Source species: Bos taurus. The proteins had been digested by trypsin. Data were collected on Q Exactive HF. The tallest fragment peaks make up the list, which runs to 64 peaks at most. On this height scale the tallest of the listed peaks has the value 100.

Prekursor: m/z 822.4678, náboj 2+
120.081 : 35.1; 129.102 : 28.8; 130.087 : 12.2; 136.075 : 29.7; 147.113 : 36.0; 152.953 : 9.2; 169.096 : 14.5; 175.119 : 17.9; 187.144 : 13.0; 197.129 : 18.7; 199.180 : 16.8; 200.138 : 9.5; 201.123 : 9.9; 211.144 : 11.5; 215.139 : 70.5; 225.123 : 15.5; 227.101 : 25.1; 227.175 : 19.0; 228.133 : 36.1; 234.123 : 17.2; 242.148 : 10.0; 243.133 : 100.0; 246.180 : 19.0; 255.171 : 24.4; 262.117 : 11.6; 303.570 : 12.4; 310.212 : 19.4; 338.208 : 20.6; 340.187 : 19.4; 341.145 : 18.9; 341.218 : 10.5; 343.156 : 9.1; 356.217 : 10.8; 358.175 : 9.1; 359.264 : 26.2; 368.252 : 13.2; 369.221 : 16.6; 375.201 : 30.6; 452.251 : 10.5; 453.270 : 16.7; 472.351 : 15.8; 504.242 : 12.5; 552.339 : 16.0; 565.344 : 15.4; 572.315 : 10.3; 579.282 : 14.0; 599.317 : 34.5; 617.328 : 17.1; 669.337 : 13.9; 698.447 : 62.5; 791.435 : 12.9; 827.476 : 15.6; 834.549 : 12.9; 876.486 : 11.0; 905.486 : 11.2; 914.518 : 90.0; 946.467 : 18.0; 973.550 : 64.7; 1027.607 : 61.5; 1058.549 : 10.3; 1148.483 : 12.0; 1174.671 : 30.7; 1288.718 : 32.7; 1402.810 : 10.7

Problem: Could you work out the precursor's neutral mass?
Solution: 1642.921 Da [(m/z − 1.00728) × 2].

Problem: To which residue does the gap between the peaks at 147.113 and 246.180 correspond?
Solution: The residue matching the gap of 99.067 is valine (V), residue mass 99.068.

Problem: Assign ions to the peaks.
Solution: 147.113 is y1+ +K; 246.180 is y2+ +V; 359.264 is y3+ +L; 472.351 is y4+ +I; 698.447 is y6+ +PE; 827.476 is y7+ +E; 914.518 is y8+ +S; 1027.607 is y9+ +L; 1174.671 is y10+ +F; 1288.718 is y11+ +N; 243.133 is b2+ +EL; 356.217 is b3+ +I; 617.328 is b5+ +NF; 129.102 is y1-H2O+; 130.087 is y1-NH3+; 225.123 is b2-H2O+; 338.208 is b3-H2O+; 452.251 is b4-H2O+; 599.317 is b5-H2O+; 215.139 is a2+; 199.180 is internal-LI-CO; 200.138 is internal-IN-CO; 201.123 is internal-LS; 227.101 is internal-EP; 227.175 is internal-LI; 228.133 is internal-IN; 234.123 is internal-NF-CO; 262.117 is internal-NF; 340.187 is internal-PEI; 341.218 is internal-LIN; 375.201 is internal-INF; 453.270 is internal-PEIL; 552.339 is internal-PEILV; 120.081 is immonium F

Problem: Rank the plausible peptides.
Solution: ELINFLSEPEILVK 99%

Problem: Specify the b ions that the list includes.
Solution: b2, b3 and b5.

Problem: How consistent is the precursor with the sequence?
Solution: We calculate m/z 822.4664, so the error is +1.7 ppm.

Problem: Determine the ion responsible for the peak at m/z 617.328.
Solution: m/z 617.328 is assigned as b5+, that is, the first 5 residues (ELINF), charge 1+.